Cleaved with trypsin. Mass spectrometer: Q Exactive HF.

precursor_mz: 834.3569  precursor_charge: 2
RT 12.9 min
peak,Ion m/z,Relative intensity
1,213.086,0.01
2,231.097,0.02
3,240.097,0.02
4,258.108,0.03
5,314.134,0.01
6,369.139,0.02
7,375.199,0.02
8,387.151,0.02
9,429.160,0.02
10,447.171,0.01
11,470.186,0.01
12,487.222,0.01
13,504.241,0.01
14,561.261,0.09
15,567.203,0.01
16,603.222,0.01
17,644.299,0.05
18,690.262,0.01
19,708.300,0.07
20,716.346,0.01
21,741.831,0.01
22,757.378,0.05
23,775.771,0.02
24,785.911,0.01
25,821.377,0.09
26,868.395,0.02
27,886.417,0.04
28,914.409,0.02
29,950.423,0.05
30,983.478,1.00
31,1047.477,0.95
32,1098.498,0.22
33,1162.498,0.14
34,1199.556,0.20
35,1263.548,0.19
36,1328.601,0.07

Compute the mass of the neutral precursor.
1666.699 Da. Working: subtract the proton mass 1.00728 from the m/z, then multiply by 2.

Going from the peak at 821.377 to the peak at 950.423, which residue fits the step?
The gap equals 129.046 and corresponds to glutamate (E), which has a residue mass of 129.043.

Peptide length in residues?
Its length is 15 residues.

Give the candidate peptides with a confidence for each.
SSTETDPELM(ox)GEAER
Confidence: 99%

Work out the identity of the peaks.
213.086: DP internal; 231.097: TE internal; 258.108: b3-H2O; 314.134: TDP internal; 375.199: y3; 387.151: b4-H2O; 447.171: TETD internal; 487.222: PELM(ox) internal; 504.241: y4; 561.261: y5; 603.222: b6-H2O; 644.299: y6-CH4SO; 708.300: y6; 757.378: y7-CH4SO; 821.377: y7; 950.423: y8; 983.478: y9-CH4SO; 1047.477: y9; 1098.498: y10-CH4SO; 1162.498: y10; 1199.556: y11-CH4SO; 1263.548: y11; 1328.601: y12-CH4SO